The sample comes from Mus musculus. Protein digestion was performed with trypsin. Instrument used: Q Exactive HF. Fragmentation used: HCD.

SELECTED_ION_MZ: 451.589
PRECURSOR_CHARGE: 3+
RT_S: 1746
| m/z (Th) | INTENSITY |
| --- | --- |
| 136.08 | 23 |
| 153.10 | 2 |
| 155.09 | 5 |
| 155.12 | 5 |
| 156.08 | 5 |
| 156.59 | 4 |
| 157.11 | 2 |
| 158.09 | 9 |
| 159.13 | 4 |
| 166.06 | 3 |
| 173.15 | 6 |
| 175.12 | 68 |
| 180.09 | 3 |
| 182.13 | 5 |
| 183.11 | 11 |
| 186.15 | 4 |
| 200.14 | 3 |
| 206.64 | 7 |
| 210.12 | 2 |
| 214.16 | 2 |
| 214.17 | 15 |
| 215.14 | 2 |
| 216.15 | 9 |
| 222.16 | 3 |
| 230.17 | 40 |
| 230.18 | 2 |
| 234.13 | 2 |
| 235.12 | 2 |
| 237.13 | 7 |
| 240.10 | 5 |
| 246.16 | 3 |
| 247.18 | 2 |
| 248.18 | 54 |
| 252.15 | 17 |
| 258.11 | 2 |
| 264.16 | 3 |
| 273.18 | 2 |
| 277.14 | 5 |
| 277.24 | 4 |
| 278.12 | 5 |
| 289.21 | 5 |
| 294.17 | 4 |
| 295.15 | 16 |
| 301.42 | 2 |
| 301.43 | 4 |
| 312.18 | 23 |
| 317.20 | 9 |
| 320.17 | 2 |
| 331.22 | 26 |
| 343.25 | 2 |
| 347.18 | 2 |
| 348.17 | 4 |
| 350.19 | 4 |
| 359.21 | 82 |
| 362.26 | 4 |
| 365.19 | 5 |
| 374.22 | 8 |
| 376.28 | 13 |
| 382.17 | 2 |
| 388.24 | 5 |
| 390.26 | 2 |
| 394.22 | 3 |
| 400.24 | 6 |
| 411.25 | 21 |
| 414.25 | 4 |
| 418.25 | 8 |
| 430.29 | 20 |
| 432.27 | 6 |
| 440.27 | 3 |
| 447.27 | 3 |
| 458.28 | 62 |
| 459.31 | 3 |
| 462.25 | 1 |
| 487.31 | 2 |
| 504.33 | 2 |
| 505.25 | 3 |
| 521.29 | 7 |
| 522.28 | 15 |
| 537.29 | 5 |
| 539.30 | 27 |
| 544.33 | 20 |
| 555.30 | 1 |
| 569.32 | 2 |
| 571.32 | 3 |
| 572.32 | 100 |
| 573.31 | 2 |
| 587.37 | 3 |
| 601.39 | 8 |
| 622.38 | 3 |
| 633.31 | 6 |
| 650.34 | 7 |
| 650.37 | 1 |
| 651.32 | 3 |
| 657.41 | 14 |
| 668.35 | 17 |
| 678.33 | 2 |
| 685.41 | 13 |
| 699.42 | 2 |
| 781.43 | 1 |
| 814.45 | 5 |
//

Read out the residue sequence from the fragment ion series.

From precursor m/z 451.589 and charge 3+, the neutral mass comes to 1351.745 Da.

y series, reading in from the C-terminus, initial value water plus a proton (19.018):
y1 175.12: +156.10 = R
y2 312.18: +137.06 = H
y3 411.25: +99.07 = V
y4 539.30: +128.05 = Q
y5 668.35: +129.05 = E
y6 781.43: +113.08 = L/I
Subtracting the last y ion from MH+: 571.32 = an unresolved gap

The b-ion series, read from the N-terminus, with a start of 1.007 (one proton):
b1 359.21: +358.20 = E with the terminal +229.16
b2 458.28: +99.07 = V
b3 572.32: +114.04 = N
b4 685.41: +113.09 = L/I
b5 814.45: +129.04 = E

Peptide: [+229.1629]-EVNLEQVHR | calculated mass: 1351.741 Da. Telling L from I takes more than these masses.

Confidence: 0.99
Interpreted peaks: 156.59 y2²⁺ | 157.11 y1-H2O | 158.09 y1-NH3 | 175.12 y1 | 230.17 whole tag | 237.13 VH internal | 240.10 EQ-H2O internal | 258.11 EQ internal | 294.17 y2-H2O | 295.15 y2-NH3 | 312.18 y2 | 331.22 a1 | 359.21 b1 | 365.19 QVH internal | 394.22 y3-NH3 | 411.25 y3 | 430.29 a2 | 440.27 b2-H2O | 458.28 b2 | 521.29 y4-H2O | 522.28 y4-NH3 | 539.30 y4 | 544.33 a3 | 572.32 b3 | 650.34 y5-H2O | 651.32 y5-NH3 | 657.41 a4 | 668.35 y5 | 685.41 b4 | 781.43 y6 | 814.45 b5